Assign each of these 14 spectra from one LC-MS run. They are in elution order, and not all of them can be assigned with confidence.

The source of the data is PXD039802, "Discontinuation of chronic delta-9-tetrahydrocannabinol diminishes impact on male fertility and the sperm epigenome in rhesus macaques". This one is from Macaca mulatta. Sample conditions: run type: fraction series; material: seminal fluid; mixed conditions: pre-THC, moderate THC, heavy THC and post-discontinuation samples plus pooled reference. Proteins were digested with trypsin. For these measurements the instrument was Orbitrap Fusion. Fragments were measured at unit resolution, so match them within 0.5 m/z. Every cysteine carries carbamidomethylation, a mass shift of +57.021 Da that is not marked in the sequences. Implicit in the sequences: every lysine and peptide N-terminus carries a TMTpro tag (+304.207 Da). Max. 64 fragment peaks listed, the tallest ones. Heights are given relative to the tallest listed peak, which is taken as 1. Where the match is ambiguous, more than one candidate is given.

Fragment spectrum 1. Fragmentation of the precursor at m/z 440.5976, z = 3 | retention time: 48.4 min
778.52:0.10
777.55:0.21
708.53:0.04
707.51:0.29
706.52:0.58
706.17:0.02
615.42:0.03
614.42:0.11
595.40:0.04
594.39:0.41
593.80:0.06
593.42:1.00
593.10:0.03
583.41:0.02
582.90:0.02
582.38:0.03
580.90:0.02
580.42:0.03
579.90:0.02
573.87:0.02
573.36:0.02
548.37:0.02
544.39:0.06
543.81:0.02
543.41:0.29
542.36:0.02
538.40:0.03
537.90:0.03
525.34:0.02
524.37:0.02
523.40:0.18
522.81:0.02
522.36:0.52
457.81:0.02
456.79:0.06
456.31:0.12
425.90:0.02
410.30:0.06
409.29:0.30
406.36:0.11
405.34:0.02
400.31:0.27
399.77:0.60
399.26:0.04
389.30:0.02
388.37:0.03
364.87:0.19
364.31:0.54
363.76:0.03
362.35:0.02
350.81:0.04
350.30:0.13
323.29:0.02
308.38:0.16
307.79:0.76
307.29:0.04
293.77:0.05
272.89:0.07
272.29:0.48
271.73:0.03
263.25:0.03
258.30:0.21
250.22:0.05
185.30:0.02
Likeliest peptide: THALALYAR, 99%
Modified residues: only the fixed ones | Specificity: one end was not made by the enzyme
Peak annotations: 593.42 y(5), 307.79 b(3) 2+, 399.77 b(5) 2+, 706.52 y(6), 364.31 b(4) 2+, 522.36 y(4), 272.29 b(2) 2+, 409.29 y(3), 707.51 y(6) M+1, 543.41 b(2), 777.55 y(7), 456.31 b(6) 2+, 406.36 b(1), 614.42 b(3), 778.52 y(7) M+1, 410.30 y(3) M+1, 537.90 b(7) 2+, 615.42 b(3) M+1

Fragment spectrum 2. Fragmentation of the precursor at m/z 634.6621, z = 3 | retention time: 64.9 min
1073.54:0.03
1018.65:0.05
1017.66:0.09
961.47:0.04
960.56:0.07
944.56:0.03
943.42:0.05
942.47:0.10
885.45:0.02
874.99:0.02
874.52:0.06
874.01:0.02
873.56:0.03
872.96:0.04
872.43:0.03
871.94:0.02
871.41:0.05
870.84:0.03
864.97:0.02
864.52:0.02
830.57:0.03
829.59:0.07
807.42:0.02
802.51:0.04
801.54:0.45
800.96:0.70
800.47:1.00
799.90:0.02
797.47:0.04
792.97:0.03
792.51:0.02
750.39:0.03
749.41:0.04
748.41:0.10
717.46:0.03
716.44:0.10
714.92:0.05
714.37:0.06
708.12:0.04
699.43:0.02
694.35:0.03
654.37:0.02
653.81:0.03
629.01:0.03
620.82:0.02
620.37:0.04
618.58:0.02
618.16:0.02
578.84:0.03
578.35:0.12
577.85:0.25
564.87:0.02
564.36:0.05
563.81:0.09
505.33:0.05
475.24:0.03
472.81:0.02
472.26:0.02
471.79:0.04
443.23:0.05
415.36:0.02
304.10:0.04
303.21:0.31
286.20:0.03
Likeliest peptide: VTPNLMGHLCGN(deam)QR, 98%
Modified residues: deamidation on N12
Peak annotations: 800.47 b(12) 2+, 303.21 y(2), 577.85 b(8) 2+, 716.44 b(4), 942.47 y(8), 748.41 y(6), 1017.66 b(7), 829.59 b(5), 960.56 b(6), 714.37 b(10) 2+, 505.33 b(2), 943.42 y(8) M+1, 443.23 y(7) 2+, 1018.65 b(7) M+1, 961.47 b(6) M+1, 749.41 y(6) M+1, 471.79 y(8) 2+, 717.46 b(4) M+1, 830.57 b(5) M+1, 286.20 y(2)-NH3, 475.24 y(4), 1073.54 y(9), 885.45 y(7), 864.52 b(13) 2+

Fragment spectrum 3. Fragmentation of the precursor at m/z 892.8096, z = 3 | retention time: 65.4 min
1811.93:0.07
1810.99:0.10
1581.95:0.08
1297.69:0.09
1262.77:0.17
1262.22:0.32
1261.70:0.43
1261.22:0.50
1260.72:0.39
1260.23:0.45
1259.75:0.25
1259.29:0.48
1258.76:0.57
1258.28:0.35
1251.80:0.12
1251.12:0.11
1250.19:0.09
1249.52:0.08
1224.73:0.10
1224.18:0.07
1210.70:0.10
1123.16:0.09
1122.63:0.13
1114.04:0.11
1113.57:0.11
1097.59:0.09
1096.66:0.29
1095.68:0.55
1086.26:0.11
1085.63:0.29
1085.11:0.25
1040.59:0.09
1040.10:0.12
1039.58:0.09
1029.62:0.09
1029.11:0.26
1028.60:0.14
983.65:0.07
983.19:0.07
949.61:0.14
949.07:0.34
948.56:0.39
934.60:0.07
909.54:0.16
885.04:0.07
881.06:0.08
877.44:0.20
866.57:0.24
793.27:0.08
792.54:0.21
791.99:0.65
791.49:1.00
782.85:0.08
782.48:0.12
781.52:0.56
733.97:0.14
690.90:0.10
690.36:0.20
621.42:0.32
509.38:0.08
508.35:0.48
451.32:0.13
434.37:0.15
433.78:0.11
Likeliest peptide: EKPQCQSDWQCLGK, 99%
Modified residues: only the fixed ones | Specificity: one end was not made by the enzyme
Peak annotations: 791.49 b(8) 2+, 781.52 y(4), 1095.68 y(6), 508.35 y(2), 948.56 b(10) 2+, 621.42 y(3), 1096.66 y(6) M+1, 1085.11 b(12) 2+, 866.57 b(2), 690.36 b(6) 2+, 909.54 y(5), 1028.60 b(11) 2+, 733.97 b(7) 2+, 451.32 y(1), 1251.80 b(5), 782.48 y(4) M+1, 433.78 b(2) 2+, 1114.04 b(13) 2+, 1210.70 y(7), 1810.99 y(12), 1297.69 y(8), 509.38 y(2) M+1, 1581.95 b(8), 793.27 y(10) 2+, 1811.93 y(12) M+1

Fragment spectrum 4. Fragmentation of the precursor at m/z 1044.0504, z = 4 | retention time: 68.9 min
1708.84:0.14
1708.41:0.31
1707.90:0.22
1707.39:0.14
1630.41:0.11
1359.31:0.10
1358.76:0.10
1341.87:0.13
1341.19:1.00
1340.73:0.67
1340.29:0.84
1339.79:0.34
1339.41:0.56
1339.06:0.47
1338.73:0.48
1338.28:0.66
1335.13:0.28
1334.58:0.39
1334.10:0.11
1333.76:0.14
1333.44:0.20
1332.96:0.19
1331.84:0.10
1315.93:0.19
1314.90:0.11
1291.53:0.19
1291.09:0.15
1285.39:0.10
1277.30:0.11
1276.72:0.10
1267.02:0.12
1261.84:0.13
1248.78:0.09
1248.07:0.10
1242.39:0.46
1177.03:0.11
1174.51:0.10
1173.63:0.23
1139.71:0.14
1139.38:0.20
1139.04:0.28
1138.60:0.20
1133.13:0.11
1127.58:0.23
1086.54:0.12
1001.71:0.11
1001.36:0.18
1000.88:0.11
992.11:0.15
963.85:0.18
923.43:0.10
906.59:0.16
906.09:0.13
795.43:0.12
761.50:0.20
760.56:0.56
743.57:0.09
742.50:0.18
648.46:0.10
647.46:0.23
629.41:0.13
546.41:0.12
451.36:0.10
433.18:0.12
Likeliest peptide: QITIPSQEQEYSQKAN(deam)KISYQSSSTEER, 50%; QITIPSQEQEYSQ(deam)KANKISYQSSSTEER, 25%; QITIPSQEQ(deam)EYSQKANKISYQSSSTEER, 5%; QITIPSQ(deam)EQEYSQKANKISYQSSSTEER, 5%; other, 15%
The site of the modification is ambiguous.
Peak annotations (first sequence): 760.56 b(4), 647.46 b(3), 1173.63 y(10), 761.50 b(4) M+1, 742.50 b(4)-H2O, 1707.39 y(24) 2+, 906.09 y(18) 3+, 629.41 b(3)-H2O, 433.18 y(3) or b(1), 546.41 b(2), 795.43 y(7), 1086.54 y(9), 1174.51 y(10) M+1, 1276.72 y(17) 2+, 648.46 b(3) M+1, 1248.07 y(27) 3+ or b(25) 3+, 923.43 y(8), 743.57 b(4)-H2O M+1

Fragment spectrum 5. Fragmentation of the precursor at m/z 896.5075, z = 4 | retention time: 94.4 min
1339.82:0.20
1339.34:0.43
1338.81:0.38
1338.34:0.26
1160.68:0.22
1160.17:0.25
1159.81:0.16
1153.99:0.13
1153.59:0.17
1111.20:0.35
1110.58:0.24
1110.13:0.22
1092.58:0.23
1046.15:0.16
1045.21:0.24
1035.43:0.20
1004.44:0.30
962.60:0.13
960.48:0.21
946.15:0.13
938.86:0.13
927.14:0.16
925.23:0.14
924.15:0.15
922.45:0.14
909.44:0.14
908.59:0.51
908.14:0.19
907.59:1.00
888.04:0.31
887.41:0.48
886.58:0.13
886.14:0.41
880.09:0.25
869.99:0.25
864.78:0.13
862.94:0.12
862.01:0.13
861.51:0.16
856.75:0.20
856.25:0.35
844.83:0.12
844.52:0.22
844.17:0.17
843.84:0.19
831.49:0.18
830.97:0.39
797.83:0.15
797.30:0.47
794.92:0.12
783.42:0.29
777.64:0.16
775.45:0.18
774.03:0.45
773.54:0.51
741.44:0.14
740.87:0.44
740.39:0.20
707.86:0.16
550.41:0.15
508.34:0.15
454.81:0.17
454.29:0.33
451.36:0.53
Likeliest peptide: TANLN(deam)EEVNKGDILVVATGQPEMVK, 25%; TAN(deam)LNEEVNKGDILVVATGQPEMVK, 25%; TANLNEEVN(deam)KGDILVVATGQPEMVK, 20%; TANLNEEVNKGDILVVATGQPEMVK with an M+1 precursor, 15%
The extra dalton could be deamidation or an isotope peak.
Peak annotations (first sequence): 907.59 y(5), 451.36 y(1), 1338.81 b(20) 2+, 454.29 y(5) 2+, 1004.44 b(13) 2+, 1160.17 b(16) 2+, 1110.58 b(15) 2+, 1092.58 y(7), 1035.43 y(6), 550.41 y(2), 862.01 b(10) 2+

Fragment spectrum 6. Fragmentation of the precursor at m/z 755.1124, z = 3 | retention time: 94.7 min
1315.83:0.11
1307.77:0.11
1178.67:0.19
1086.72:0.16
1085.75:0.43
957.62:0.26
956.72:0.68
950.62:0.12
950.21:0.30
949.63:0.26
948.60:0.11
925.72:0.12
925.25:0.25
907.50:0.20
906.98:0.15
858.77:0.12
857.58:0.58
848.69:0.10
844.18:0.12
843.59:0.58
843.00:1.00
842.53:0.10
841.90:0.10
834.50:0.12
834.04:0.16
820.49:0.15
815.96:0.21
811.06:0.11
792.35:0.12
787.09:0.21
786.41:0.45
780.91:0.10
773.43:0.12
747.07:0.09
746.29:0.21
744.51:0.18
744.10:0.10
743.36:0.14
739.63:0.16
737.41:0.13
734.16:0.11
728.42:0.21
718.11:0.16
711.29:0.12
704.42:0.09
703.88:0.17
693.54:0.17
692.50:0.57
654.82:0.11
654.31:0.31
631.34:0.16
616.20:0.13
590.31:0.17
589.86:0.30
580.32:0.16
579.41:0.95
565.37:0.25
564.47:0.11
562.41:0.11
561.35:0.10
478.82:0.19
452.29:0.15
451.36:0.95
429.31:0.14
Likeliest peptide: VNILLVEN(deam)DQQLQK, 85%; VNILLVENDQ(deam)QLQK, 10%
The site of the modification is ambiguous.
Modified residues: deamidation on N8
Peak annotations (first sequence): 843.00 b(12) 2+, 579.41 y(2), 451.36 y(1), 956.72 b(6), 857.58 b(5), 692.50 y(3), 786.41 b(11) 2+, 1085.75 b(7), 654.31 y(8) 2+, 589.86 y(7) 2+, 957.62 b(6) M+1, 907.50 b(13) 2+, 1178.67 y(7), 744.51 b(4), 693.54 y(3) M+1, 703.88 y(9) 2+, 631.34 b(3), 580.32 y(2) M+1, 1086.72 b(7) M+1, 834.04 b(12)-H2O 2+, 820.49 y(4), 452.29 y(1) M+1, 858.77 b(5) M+1, 948.60 y(5), 1307.77 y(8), 1315.83 b(9), 562.41 y(2)-NH3

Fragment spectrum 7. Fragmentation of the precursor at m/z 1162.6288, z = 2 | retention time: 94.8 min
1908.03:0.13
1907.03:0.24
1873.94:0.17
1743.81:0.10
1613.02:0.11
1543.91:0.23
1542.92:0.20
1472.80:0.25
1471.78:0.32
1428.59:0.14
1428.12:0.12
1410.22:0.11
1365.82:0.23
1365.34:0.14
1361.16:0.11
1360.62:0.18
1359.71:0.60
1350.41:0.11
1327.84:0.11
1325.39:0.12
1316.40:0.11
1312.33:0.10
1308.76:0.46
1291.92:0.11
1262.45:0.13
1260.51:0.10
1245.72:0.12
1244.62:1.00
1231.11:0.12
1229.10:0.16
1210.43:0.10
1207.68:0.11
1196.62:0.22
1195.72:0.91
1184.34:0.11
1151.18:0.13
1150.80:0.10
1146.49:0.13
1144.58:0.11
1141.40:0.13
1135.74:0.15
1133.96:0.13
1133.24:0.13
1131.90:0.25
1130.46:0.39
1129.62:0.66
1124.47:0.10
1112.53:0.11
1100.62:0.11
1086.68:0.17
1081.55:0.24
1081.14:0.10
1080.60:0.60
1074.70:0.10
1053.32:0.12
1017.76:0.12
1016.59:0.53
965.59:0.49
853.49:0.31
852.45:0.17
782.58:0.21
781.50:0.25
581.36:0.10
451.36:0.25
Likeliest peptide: LYSNAYLN(deam)DLAGCIK, 99%
Modified residues: deamidation on N8
Peak annotations: 1244.62 b(8), 1195.72 y(8), 1129.62 b(7), 1080.60 y(7), 1359.71 b(9), 1016.59 b(6), 965.59 y(6), 1308.76 y(9), 1130.46 b(7) M+1, 1471.78 y(10), 853.49 b(5), 781.50 y(4), 451.36 y(1), 1472.80 b(10), 1907.03 y(14), 1543.91 b(11), 1196.62 y(8) M+1, 1542.92 y(11), 1360.62 b(9) M+1, 852.45 y(5), 1873.94 b(14), 1908.03 y(14) M+1, 1017.76 b(6) M+1, 1245.72 b(8) M+1, 581.36 b(2), 1743.81 b(13)-NH3 or y(13)

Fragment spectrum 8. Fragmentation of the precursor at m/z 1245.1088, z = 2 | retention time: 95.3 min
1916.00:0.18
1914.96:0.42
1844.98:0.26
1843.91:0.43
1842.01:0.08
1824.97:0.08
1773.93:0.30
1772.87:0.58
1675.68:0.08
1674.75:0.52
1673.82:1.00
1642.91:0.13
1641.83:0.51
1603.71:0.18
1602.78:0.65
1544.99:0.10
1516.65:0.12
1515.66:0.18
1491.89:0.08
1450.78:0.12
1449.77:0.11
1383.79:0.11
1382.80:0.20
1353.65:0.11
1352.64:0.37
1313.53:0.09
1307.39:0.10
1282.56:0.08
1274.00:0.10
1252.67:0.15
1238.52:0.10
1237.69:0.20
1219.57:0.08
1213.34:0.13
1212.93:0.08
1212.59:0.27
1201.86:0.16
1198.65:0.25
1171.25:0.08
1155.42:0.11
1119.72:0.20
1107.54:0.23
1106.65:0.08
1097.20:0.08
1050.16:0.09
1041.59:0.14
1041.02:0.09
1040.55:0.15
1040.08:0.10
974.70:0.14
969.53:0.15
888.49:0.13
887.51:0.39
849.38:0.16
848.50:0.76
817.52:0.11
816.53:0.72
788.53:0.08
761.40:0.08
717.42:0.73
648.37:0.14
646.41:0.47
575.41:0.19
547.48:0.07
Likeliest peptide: AAQAAVASYNMGSN(deam)SLYYFR, 85%; AAQAAVASYN(deam)MGSNSLYYFR, 15%
The site of the modification is ambiguous.
Modified residues: deamidation on N14
Peak annotations (first sequence): 1673.82 y(14), 848.50 y(6), 717.42 b(5), 816.53 b(6), 1602.78 y(13), 1772.87 y(15), 1674.75 y(14) M+1, 1641.83 b(14), 646.41 b(4), 1843.91 y(16), 1914.96 y(17), 887.51 b(7), 1352.64 y(11), 1773.93 y(15) M+1, 1844.98 y(16) M+1, 1107.54 y(9), 1119.72 b(9)-H2O, 1382.80 b(11), 575.41 b(3), 1515.66 y(12), 1916.00 y(17) M+1, 1603.71 y(13) M+1, 849.38 y(6) M+1, 648.37 y(4), 974.70 b(8), 888.49 b(7) M+1, 1642.91 b(14) M+1, 1516.65 y(12) M+1, 1353.65 y(11) M+1, 1383.79 b(11) M+1, 817.52 b(6) M+1, 788.53 a(6), 761.40 y(5), 1842.01 b(16), 1824.97 b(16)-NH3, 547.48 a(3)

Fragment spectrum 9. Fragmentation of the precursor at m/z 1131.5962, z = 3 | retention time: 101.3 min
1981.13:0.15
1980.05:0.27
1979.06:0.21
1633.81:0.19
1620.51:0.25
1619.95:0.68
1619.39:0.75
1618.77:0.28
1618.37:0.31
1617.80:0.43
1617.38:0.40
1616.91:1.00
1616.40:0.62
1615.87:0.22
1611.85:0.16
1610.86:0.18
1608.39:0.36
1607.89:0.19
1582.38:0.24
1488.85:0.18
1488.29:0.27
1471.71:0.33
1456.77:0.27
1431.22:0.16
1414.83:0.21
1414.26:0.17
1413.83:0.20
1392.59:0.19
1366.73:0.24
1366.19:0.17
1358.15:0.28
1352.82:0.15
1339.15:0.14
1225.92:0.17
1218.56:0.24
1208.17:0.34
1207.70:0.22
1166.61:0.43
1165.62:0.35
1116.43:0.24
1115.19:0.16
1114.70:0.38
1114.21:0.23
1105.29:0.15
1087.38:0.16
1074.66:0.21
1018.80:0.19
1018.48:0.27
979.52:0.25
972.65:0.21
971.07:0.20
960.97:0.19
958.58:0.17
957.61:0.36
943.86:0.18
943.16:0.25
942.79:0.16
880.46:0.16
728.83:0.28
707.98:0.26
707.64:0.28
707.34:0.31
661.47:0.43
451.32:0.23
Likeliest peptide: LNFNGEGEPEELMVDN(deam)WRPAQPLK, 35%; other, 65%
Peak annotations: 661.47 y(3), 1114.70 y(16) 2+, 957.61 y(6), 1165.62 b(8), 1471.71 b(23) 2+, 1488.29 y(23) 2+, 1980.05 b(15) M+1, 1018.48 b(7)-H2O, 707.98 y(9) 2+, 979.52 b(6), 1366.73 b(21) 2+, 1218.56 b(18) 2+, 451.32 y(1), 1207.70 y(18) 2+, 1615.87 b(12)-H2O, 1979.06 b(15), 1414.83 y(9), 1633.81 b(12), 1610.86 y(11)-H2O, 958.58 y(6) M+1, 1611.85 y(11)-H2O M+1, 1431.22 y(22) 2+, 880.46 y(12) 2+

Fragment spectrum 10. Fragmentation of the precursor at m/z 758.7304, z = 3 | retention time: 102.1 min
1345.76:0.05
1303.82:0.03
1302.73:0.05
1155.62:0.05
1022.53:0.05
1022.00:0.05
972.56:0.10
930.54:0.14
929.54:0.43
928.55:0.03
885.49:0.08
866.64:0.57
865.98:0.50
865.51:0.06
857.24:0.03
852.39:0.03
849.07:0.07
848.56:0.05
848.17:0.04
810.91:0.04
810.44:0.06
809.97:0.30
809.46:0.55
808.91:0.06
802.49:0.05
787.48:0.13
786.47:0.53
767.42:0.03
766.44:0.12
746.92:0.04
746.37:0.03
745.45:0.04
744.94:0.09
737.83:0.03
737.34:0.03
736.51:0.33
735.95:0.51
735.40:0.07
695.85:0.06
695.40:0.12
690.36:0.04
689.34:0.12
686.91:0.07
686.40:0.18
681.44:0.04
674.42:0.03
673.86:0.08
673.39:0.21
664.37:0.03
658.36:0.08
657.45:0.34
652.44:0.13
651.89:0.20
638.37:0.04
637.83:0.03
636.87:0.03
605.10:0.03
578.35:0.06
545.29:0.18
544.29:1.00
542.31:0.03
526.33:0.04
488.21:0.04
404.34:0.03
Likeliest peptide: VSFQYPEFSVELPNTGR, 99%
Modified residues: only the fixed ones | Specificity: one end was not made by the enzyme
Peak annotations: 544.29 y(5), 809.46 b(11) 2+, 786.47 y(7), 735.95 b(10)-H2O 2+, 865.98 b(12) 2+, 929.54 b(5), 657.45 y(6), 673.39 y(12) 2+, 651.89 b(8) 2+, 545.29 y(5) M+1, 686.40 b(9)-H2O 2+, 930.54 b(5) M+1, 787.48 y(7) M+1, 766.44 b(4), 695.40 b(9) 2+, 972.56 y(9), 744.94 b(10) 2+, 885.49 y(8), 658.36 y(6) M+1, 1302.73 b(8), 1155.62 b(7), 1345.76 y(12), 638.37 b(3), 526.33 y(5)-H2O, 404.34 b(1), 767.42 b(4) M+1, 1303.82 b(8) M+1

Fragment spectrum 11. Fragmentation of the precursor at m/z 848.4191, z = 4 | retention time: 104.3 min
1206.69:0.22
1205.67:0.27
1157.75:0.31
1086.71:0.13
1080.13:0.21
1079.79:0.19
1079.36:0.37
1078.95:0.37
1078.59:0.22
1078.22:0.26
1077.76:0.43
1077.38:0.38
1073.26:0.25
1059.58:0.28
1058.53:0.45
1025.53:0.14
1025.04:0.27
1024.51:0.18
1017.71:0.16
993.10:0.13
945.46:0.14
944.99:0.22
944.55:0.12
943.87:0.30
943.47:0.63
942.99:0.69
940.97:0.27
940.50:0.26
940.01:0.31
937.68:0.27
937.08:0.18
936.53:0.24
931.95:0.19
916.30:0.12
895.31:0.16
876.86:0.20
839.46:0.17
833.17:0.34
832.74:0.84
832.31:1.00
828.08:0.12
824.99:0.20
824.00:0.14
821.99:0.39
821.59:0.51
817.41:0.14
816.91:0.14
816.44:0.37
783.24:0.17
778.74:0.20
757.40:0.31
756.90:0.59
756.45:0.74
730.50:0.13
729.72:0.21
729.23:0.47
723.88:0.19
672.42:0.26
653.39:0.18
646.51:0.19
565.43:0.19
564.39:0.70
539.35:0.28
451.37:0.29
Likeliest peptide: SFNYIEFHCNM(ox)DGYVDRIEDLK with an M+1 precursor, 85%; other, 15%
Modified residues: oxidation on M11
Peak annotations: 756.45 y(10) 2+, 564.39 y(2), 942.99 b(20) 3+, 729.23 y(15) 3+, 1058.53 b(6), 1077.76 y(6), 816.44 b(4), 940.01 b(12) 2+, 451.37 y(1), 1059.58 b(6) M+1, 539.35 b(2), 1205.67 b(7), 1206.69 b(7) M+1, 646.51 y(8) 2+, 565.43 y(2) M+1, 1024.51 y(14) 2+, 653.39 b(3)

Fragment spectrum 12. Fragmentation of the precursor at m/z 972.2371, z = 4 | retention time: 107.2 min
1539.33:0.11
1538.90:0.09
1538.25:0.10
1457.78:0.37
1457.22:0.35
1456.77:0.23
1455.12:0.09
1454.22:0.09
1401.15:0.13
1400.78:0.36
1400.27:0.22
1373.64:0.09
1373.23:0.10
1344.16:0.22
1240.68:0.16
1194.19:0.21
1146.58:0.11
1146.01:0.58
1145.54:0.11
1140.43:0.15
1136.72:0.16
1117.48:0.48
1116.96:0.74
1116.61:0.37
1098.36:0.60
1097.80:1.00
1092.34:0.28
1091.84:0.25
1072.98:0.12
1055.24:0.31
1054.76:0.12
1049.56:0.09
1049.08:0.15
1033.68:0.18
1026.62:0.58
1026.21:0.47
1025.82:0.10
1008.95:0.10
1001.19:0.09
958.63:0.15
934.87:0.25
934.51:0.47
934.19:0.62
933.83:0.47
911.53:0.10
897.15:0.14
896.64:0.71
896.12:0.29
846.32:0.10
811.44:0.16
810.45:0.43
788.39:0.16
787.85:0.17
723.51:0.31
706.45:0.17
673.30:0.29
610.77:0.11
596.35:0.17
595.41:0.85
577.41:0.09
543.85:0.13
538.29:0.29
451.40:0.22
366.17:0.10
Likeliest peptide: unidentified

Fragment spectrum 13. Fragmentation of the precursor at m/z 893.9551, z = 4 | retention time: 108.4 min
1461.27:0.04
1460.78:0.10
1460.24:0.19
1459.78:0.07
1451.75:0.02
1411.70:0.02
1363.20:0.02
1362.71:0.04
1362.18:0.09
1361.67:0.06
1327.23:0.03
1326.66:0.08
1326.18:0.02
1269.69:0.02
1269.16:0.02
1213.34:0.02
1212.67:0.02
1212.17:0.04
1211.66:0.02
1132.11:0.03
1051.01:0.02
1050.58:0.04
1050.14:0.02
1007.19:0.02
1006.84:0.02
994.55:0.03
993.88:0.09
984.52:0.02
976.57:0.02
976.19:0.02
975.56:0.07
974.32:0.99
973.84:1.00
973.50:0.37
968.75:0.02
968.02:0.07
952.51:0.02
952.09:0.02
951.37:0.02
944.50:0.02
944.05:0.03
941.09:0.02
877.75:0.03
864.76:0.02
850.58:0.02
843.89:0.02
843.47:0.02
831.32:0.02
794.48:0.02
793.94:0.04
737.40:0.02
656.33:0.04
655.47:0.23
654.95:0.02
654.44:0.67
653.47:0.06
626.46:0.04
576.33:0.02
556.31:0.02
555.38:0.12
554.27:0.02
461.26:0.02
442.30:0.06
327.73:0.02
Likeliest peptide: HLVPVANDCYIVLLDQDTN(deam)LM(ox)HSIWER, 45%; HLVPVANDCYIVLLDQ(deam)DTNLM(ox)HSIWER, 35%; other, 20%
The site of the modification is ambiguous.
Peak annotations (first sequence): 973.84 y(24) 3+, 974.32 y(7), 654.44 b(3), 1460.24 y(24) 2+, 555.38 b(2), 1362.18 y(22) 2+, 993.88 y(16) 2+, 1326.66 y(21) 2+, 442.30 b(1), 1050.58 y(17) 2+, 1212.17 y(19) 2+, 626.46 a(3), 793.94 b(11) 2+, 1132.11 y(18) 2+, 850.58 b(5), 944.50 y(15) 2+, 843.47 b(12) 2+, 327.73 b(3) 2+, 461.26 b(6) 2+, 831.32 y(13) 2+, 556.31 b(2) M+1

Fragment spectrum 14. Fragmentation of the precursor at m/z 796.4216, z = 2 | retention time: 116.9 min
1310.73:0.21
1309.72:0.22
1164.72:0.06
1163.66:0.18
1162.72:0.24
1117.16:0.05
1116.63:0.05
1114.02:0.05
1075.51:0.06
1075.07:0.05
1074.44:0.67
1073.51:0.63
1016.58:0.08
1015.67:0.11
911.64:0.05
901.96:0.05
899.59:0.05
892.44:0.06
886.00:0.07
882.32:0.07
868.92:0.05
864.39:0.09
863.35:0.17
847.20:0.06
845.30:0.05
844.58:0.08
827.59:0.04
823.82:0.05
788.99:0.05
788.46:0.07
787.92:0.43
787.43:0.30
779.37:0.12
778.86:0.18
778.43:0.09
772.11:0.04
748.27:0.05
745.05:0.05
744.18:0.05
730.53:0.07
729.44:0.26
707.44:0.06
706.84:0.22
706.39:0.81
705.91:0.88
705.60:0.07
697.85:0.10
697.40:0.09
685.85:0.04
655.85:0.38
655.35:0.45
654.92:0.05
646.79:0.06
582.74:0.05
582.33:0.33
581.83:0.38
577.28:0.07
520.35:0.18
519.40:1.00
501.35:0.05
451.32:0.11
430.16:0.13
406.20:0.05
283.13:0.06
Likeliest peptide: TIPIDGNFFTY, 99%
Modified residues: only the fixed ones | Specificity: one end was not made by the enzyme
Peak annotations: 519.40 b(2), 1073.51 y(9), 787.43 precursor-H2O 2+, 729.44 b(4), 1162.72 b(8), 1309.72 b(9), 1310.73 b(9) M+1, 1163.66 b(8) M+1, 520.35 b(2) M+1, 863.35 y(7), 430.16 y(3), 1015.67 b(7), 864.39 y(7) M+1, 844.58 b(5), 1016.58 b(7) M+1, 577.28 y(4), 730.53 b(4) M+1, 283.13 y(2), 748.27 y(6), 406.20 b(1), 501.35 b(2)-H2O, 845.30 y(7)-H2O